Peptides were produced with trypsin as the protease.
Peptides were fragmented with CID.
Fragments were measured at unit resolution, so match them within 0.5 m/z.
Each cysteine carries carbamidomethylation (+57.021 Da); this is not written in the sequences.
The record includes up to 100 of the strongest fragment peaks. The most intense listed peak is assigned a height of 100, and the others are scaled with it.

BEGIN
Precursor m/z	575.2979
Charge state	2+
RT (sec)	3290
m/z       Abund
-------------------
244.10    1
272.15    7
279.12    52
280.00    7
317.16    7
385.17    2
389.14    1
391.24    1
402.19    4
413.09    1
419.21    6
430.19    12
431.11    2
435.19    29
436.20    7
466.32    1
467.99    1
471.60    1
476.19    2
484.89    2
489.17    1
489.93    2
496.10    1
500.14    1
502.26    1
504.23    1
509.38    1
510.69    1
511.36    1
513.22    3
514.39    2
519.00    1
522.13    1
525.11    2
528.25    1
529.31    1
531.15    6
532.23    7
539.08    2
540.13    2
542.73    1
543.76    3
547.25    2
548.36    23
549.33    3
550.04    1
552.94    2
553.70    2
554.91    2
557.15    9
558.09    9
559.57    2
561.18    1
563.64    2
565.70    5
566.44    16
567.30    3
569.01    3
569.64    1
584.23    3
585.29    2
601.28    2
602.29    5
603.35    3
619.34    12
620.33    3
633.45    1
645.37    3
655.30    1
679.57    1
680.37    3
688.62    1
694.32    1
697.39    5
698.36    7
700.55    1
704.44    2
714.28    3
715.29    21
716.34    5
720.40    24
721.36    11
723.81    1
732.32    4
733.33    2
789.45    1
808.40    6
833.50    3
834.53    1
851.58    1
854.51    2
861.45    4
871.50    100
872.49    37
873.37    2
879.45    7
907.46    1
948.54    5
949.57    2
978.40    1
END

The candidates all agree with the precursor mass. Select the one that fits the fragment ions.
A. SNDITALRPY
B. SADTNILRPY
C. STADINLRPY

A, namely SNDITALRPY. Count of matched b and y ions: 15 for A, 11 for B and 9 for C.

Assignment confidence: 99%
Assigned peaks: 279.12: y2, 435.19: y3, 548.36: y4, 619.34: y5, 720.40: y6, 833.50: y7, 948.54: y8, 317.16: b3, 430.19: b4, 531.15: b5, 715.29: b7, 871.50: b8, 513.22: b5-H2O, 584.23: b6-H2O, 697.39: b7-H2O, 698.36: b7-NH3, 402.19: a4, 566.44: precursor-H2O++, 431.11: b4 M+1, 436.20: y3 M+1, 514.39: b5-H2O M+1, 549.33: y4 M+1, 620.33: y5 M+1, 716.34: b7 M+1, 721.36: y6 M+1, 834.53: y7 M+1, 872.49: b8 M+1, 949.57: y8 M+1